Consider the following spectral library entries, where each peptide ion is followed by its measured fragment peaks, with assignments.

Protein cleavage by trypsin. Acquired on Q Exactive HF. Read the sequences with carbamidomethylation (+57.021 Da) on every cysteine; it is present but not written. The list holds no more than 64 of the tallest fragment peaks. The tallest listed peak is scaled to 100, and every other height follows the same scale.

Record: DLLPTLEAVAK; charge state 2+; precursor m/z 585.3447
101.071 2
102.055 2 "immonium E"
120.080 12
129.102 11 "y(1)-H2O"
130.086 7 "y(1)-NH3"
131.081 2
136.075 7
147.112 6 "y(1)"
152.200 2
157.097 3
159.076 3
165.090 2
171.112 6 "AV internal"
173.128 3
175.118 12
181.097 3 "PT-H2O internal"
183.112 6
183.148 3
185.164 9
199.107 9 "PT internal"
200.139 2 "y(2)-H2O"
201.123 100 "a(2)"
213.159 3
214.208 10
218.149 7 "y(2)"
229.118 93 "b(2)"
243.133 3 "LE internal"
254.149 5
256.164 2
260.196 2
286.139 2
294.180 7 "LPT-H2O internal"
303.308 3
312.192 2 "LPT internal"
314.170 3 "LEA internal"
317.217 5 "y(3)"
325.152 2
342.200 6 "b(3)"
388.253 11 "y(4)"
405.739 2 "y(8)-H2O++"
413.238 3 "LEAV internal"
414.743 54 "y(8)++"
415.217 2 "TLEA internal"
441.233 11 "PTLE internal"
446.130 2
449.764 3
459.880 2
484.276 2
494.258 6
512.270 23 "PTLEA internal"
517.296 8 "y(5)"
583.342 8
593.326 6
611.337 16 "PTLEAV internal"
630.380 13 "y(6)"
682.371 7
700.437 2
731.428 22 "y(7)"
810.470 2 "y(8)-H2O"
811.462 2
828.480 93 "y(8)"
898.518 7
941.567 5 "y(9)"
956.548 6
Confidence in the match: 99%